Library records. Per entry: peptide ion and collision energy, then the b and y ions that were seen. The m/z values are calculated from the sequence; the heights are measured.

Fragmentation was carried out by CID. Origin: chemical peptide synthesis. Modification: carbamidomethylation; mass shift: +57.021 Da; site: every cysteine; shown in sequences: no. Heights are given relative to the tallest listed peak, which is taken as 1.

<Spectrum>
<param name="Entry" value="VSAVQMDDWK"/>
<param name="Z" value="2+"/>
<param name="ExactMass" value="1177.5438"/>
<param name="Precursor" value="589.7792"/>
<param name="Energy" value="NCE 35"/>
<masses>187.108 258.145 333.192 357.213 411.676 448.219 461.210 485.272 496.729 540.245 563.246 616.312 694.286 731.339 822.345 846.366 921.413 992.451 1032.446 1079.483</masses>
<heights>0.06 0.12 0.34 0.22 0.06 0.12 0.03 0.12 0.15 0.14 0.21 0.07 0.48 0.11 1.00 0.38 0.31 0.47 0.08 0.16</heights>
<ann>"b2" "b3" "y2" "b4" "y6 2+" "y3" "y7 2+" "b5" "y8 2+" "y9 2+" "y4" "b6" "y5" "b7" "y6" "b8" "y7" "y8" "b9" "y9"</ann>
</Spectrum>